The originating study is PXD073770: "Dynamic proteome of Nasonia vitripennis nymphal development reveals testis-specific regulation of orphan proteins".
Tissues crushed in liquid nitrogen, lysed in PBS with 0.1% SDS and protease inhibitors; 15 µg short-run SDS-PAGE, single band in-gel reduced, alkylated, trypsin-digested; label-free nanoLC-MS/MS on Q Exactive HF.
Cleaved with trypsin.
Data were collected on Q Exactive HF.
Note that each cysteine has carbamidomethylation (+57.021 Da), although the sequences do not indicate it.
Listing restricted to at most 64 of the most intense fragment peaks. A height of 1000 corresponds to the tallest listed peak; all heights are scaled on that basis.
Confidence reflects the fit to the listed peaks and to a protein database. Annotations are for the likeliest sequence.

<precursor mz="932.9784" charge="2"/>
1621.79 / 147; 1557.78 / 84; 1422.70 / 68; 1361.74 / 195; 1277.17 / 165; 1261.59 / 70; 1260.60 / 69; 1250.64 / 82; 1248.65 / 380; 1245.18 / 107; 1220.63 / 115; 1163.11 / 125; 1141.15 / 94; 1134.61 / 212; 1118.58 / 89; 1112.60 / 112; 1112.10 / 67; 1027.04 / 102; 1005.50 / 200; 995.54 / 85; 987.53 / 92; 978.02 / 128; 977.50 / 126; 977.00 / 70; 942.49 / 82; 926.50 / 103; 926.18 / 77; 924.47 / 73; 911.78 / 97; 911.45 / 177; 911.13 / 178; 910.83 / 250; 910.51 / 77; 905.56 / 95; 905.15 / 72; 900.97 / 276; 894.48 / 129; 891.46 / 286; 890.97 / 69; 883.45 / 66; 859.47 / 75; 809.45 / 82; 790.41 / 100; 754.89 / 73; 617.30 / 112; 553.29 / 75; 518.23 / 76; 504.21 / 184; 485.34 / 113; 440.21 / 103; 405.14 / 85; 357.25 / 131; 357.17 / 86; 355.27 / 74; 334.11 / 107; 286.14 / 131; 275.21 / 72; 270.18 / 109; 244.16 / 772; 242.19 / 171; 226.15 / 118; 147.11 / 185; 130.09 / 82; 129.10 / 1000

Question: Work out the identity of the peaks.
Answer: {"y1": 147.11, "y2": 244.16, "y3": 357.25, "y4": 485.34, "y11": 1134.61, "y12": 1248.65, "y13": 1361.74, "y14 2+": 754.89, "y15 2+": 790.41, "y17 2+": 883.45, "b3": 286.14, "b4": 357.17, "b5": 504.21, "b6": 617.30, "b16": 1621.79, "y1-H2O": 129.10, "y1-NH3": 130.09, "y2-H2O": 226.15, "b5-CH4SO": 440.21, "b6-CH4SO": 553.29, "b16-CH4SO": 1557.78, "precursor-CH4SO 2+": 900.97, "precursor-NH3 2+": 924.47, "internal DAM(+15.99)": 334.11, "internal ADAM(+15.99)": 405.14}

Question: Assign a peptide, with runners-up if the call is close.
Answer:
* VADAM(+15.99)INGGDSFSVKIPK 0.99

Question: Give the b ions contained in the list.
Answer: b3, b4, b5, b6 and b16.

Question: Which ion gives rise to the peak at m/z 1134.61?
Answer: Ion y11 is the peak at m/z 1134.61: the last 11 residues (GGDSFSVKIPK), charge 1+.